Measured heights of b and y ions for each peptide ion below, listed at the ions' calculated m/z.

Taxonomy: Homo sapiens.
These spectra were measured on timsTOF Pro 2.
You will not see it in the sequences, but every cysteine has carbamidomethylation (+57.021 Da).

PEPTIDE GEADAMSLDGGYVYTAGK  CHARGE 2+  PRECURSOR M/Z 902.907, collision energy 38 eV
376.219	70	y4
444.173	82	b5
539.282	100	y5
575.213	73	b6
638.351	62	y6
662.245	70	b7
775.329	41	b8
801.414	30	y7
858.436	90	y8
890.356	65	b9
915.457	69	y9
947.378	88	b10
1030.484	69	y10
1143.568	60	y11
1230.600	77	y12
1266.531	80	b13
1429.594	59	b14

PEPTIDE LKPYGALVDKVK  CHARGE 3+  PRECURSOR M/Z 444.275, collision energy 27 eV
374.276	41	y3
489.303	55	y4
496.792	60	y9^2+
545.319	42	y10^2+
559.324	7	b5
588.372	43	y5
609.366	51	y11^2+
630.361	43	b6
701.456	65	y6
772.493	6	y7
829.514	100	y8
992.578	45	y9
1089.630	30	y10

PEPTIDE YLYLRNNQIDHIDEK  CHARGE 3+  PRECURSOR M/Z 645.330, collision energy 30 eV
276.155	32	y2
277.155	46	b2
391.182	30	y3
412.227	32	b6^2+
440.218	36	b3
469.248	65	b7^2+
504.266	32	y4
533.277	43	b8^2+
589.819	29	b9^2+
641.325	29	y5
647.333	30	b10^2+
691.345	55	y11^2+
715.862	52	b11^2+
747.887	47	y12^2+
756.352	40	y6
772.404	22	b12^2+
823.446	24	b6
829.418	100	y13^2+
829.918	98	b13^2+
869.436	33	y7
885.960	52	y14^2+
894.439	33	b14^2+
937.489	19	b7
997.495	19	y8
1065.548	30	b8
1178.632	14	b9
1293.659	6	b10